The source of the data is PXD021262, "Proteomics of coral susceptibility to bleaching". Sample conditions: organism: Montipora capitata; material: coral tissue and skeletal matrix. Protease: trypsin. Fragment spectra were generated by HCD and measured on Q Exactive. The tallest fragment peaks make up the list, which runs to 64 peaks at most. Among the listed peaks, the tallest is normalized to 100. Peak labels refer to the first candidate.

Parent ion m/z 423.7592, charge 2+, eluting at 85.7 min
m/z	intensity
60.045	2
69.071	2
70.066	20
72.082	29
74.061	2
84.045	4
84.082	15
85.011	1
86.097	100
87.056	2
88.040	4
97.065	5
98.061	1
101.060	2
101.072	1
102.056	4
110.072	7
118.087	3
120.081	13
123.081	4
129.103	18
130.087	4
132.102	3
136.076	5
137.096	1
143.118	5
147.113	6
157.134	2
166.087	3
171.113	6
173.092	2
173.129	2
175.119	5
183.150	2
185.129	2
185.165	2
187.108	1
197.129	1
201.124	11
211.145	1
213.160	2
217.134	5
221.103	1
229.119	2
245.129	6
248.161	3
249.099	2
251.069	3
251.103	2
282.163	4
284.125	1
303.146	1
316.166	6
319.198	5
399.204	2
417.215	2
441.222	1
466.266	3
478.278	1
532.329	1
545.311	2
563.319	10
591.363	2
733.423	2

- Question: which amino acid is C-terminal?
  Lysine (K).

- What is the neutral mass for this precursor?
  Result 845.504 Da; calc: (m/z − 1.00728) × 2.

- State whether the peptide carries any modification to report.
  None to report.

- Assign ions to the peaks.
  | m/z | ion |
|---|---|
| 70.066 | Imm-P |
| 74.061 | Imm-T |
| 84.082 | Imm-K-NH3 |
| 86.097 | Imm-L/I |
| 120.081 | Imm-F |
| 129.103 | y1-H2O |
| 130.087 | y1-NH3 |
| 143.118 | a2 |
| 147.113 | y1 |
| 171.113 | b2 |
| 173.092 | int. AT |
| 183.150 | int. LP-CO |
| 211.145 | int. LP |
| 217.134 | int. PF-CO |
| 245.129 | int. PF |
| 248.161 | y2 |
| 282.163 | y5++ |
| 316.166 | int. PFA |
| 319.198 | y3 |
| 417.215 | int. PFAT |
| 466.266 | y4 |
| 545.311 | y5-H2O |
| 563.319 | y5 |
| 733.423 | y7 |

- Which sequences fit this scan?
  LGLPFATK (prob. 99%)

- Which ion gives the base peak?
  Peak at m/z 86.097, assigned Imm-L/I: the immonium ion of leucine or isoleucine.

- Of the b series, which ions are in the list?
  b2.